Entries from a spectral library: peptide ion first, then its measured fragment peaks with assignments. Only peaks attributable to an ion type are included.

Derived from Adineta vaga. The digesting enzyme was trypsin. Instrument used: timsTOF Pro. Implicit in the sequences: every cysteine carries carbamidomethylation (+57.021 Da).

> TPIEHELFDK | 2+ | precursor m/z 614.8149
380.195 138 internal IEH
409.211 202 y3
441.238 189 b4
459.225 132 y7^2
515.765 159 y8^2
522.293 192 y4
564.293 999 y9^2
578.286 144 b5
605.805 311 precursor-H2O^2
606.303 504 precursor-NH3^2
651.340 258 y5
707.340 265 b6
719.374 164 internal PIEHEL
788.397 427 y6
820.429 125 b7
899.432 201 y7-H2O
917.438 819 y7
1030.518 279 y8
Est. probability: 99%

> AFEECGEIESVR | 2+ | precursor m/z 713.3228
219.110 93 b2
347.101 140 internal ECG
348.157 337 b3
361.221 373 y3
401.115 131 internal EEC-H2O
406.162 118 internal FEE
419.123 104 internal EEC
476.142 143 internal EECG
477.201 185 b4
490.262 370 y4
595.265 89 y10-H2O^2
595.766 89 y10-H2O^2 M+1
603.348 519 y5
677.796 100 y11^2
678.301 146 y11^2 M+1
694.248 170 b6
732.393 195 y6
789.411 999 y7
823.292 131 b7
949.443 990 y8
1078.483 383 y9
1189.512 171 y10-H2O
1207.532 333 y10
Est. probability: 99%

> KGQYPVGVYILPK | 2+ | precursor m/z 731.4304
244.166 985 y2
297.156 117 b3-NH3
314.181 155 b3
320.161 101 internal GVY
353.218 136 internal PVGV
357.250 494 y3
433.245 101 internal GVYI
449.251 390 a4
460.222 213 b4-NH3
470.337 121 y4
477.247 577 b4
516.285 269 internal PVGVY
629.366 341 internal PVGVYI
633.398 222 y5
673.368 351 b6
722.918 156 precursor-NH3^2
723.418 176 precursor-NH3^2 M+1
789.487 266 y7
801.464 202 a8
829.456 999 b8
888.552 129 y8
964.521 160 a9
975.501 100 b9-NH3
985.610 960 y9
992.518 914 b9
1077.609 189 a10
1105.605 709 b10
1148.672 165 y10
1190.699 122 a11
1218.688 720 b11
1333.758 129 y12
Est. probability: 99%